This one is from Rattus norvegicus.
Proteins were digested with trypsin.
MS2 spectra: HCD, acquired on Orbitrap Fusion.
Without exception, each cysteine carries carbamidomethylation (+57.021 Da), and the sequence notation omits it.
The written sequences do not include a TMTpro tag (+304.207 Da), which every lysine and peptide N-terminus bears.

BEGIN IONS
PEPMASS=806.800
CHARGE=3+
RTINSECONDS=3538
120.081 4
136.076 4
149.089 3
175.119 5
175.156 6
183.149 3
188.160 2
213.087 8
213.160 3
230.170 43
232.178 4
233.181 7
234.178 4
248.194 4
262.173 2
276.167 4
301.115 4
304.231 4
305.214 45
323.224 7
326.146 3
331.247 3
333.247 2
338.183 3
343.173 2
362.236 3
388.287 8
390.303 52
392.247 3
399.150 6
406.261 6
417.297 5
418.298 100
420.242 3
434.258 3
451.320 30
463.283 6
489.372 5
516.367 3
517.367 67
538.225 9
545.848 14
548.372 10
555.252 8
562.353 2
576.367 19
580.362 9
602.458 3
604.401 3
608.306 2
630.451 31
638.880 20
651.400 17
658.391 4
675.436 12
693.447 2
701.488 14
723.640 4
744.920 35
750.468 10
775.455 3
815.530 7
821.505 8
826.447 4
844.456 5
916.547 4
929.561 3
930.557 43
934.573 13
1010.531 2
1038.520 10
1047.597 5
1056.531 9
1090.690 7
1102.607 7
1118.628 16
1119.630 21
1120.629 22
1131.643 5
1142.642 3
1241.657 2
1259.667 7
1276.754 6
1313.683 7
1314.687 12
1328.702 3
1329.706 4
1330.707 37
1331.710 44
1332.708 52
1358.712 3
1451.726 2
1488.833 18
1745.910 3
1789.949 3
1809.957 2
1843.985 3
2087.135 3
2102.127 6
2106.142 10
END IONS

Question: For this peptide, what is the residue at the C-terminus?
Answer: That is lysine (K).

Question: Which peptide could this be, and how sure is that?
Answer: IVLANDPDADRLAVAEK
Est. probability: 99%

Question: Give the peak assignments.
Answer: int. DP = 213.09, int. VL = 213.16, int. AND = 301.12, whole tag = 305.21, int. ADR = 343.17, a1 = 390.30, int. DPDA = 399.15, b1 = 418.30, y1 = 451.32, a2 = 489.37, b2 = 517.37, y7(2+) = 545.85, int. PDADR = 555.25, y2-18 = 562.35, y2 = 580.36, a3 = 602.46, b3 = 630.45, y9(2+) = 638.88, y3 = 651.40, b4 = 701.49, y11(2+) = 744.92, y4 = 750.47, b5 = 815.53, y5 = 821.51, b13-17(2+) = 826.45, b6 = 930.56, y7 = 1090.69, b8 = 1142.64, y9 = 1276.75, b10 = 1328.70, b10 13C = 1329.71, y11 = 1488.83

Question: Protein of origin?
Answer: Phosphoglucomutase 2 (Pgm2, F7FLB2), residues 348 to 364.

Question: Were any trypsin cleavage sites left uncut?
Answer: The chain stayed uncut after R11, which makes 1.